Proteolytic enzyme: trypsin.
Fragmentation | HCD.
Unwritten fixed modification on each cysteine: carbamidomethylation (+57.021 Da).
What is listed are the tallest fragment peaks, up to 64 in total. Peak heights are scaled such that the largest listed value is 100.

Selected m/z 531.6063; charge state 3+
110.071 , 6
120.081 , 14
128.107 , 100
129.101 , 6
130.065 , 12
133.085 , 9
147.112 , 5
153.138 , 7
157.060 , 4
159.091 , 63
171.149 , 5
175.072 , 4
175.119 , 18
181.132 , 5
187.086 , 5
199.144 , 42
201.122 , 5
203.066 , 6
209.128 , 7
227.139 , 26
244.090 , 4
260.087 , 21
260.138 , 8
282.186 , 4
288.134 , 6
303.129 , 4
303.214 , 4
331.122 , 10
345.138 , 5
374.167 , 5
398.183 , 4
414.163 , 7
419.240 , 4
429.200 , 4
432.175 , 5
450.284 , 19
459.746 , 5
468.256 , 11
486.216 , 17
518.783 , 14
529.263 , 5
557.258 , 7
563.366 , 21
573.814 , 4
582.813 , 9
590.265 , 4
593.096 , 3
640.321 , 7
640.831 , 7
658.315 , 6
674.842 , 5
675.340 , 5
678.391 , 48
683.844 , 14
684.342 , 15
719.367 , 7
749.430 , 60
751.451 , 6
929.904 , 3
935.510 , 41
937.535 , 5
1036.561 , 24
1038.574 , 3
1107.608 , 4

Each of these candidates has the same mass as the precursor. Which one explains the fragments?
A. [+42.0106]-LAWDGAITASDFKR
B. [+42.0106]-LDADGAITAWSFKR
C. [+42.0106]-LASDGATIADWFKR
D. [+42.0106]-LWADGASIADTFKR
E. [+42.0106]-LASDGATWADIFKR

E fits best. b and y ions matched: 6 for A, 4 for B, 17 for C, 4 for D and 21 for E.

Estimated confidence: very high, 99%
Annotation:
- 120.08: Imm-F
- 128.11: a1
- 159.09: Imm-W
- 175.07: internal SD-CO
- 175.12: y1
- 199.14: a2
- 203.07: internal SD
- 209.13: b2-H2O
- 227.14: b2
- 244.09: internal DGA
- 260.09: internal SDG
- 260.14: internal TW-CO
- 282.19: y4^2
- 288.13: internal TW
- 303.21: y2
- 331.12: internal ASDG
- 345.14: internal DGAT
- 429.20: b4
- 450.28: y3
- 459.75: y7-NH3^2
- 468.26: y7^2
- 486.22: b5
- 518.78: y8^2
- 529.26: a6
- 557.26: b6
- 563.37: y4
- 573.81: y10-H2O^2
- 582.81: y10^2
- 640.32: y11^2
- 658.32: b7
- 674.84: y12-H2O^2
- 675.34: y12-NH3^2
- 678.39: y5
- 683.84: y12^2
- 684.34: y12^2 13C
- 719.37: y13^2
- 749.43: y6
- 935.51: y7
- 1036.56: y8
- 1107.61: y9